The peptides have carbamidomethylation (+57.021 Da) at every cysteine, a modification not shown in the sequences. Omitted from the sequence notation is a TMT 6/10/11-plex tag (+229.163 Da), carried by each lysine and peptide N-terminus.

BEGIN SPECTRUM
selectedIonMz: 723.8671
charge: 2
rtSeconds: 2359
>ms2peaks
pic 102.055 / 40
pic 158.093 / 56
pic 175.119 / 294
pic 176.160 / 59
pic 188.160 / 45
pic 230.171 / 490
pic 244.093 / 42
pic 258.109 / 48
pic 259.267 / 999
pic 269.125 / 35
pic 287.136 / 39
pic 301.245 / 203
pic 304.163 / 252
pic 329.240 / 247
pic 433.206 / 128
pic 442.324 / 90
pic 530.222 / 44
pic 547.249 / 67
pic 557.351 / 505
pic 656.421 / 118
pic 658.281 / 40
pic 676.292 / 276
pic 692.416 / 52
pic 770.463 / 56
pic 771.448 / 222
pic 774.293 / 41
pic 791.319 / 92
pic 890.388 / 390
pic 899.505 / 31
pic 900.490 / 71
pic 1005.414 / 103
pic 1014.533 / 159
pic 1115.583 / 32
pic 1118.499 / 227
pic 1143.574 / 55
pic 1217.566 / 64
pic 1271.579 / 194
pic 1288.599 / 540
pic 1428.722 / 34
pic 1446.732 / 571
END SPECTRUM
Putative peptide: VLDVN(deam)ENEER
ID confidence: 99%
PTMs: deamidation on N5
Elemental formula: C57[13C]4H100N15[15N]O24
Error: -0.3 ppm
Matched intensity: 69%
Cleavages seen: 9 of 9
Species: Bacillus subtilis
Observed mass: 1445.720 Da
Order taken from the database: none
Ion assignments: immonium E at 102.055, y1-NH3 at 158.093, y1 at 175.119, intact tag at 230.171, internal EN at 244.093, y2-NH3 at 287.136, a1 at 301.245, y2 at 304.163, b1 at 329.240, y3 at 433.206, b2 at 442.324, y4-NH3 at 530.222, y4 at 547.249, b3 at 557.351, b4 at 656.421, y5-H2O at 658.281, y5 at 676.292, b5 at 771.448, y6-NH3 at 774.293, y6 at 791.319, y7 at 890.388, b6 at 900.490, y8 at 1005.414, b7 at 1014.533, a8 at 1115.583, y9 at 1118.499, b8 at 1143.574, precursor at 1446.732

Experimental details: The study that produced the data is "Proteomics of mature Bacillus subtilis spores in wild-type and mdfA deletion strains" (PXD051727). Source organism: Bacillus subtilis PY79. Sample details: strain: PY79; material: mature spores; extract: high pH reversed-phase peptide fraction; fraction: 1. Peptides were generated by digestion with trypsin. Analysis was carried out on Orbitrap Fusion.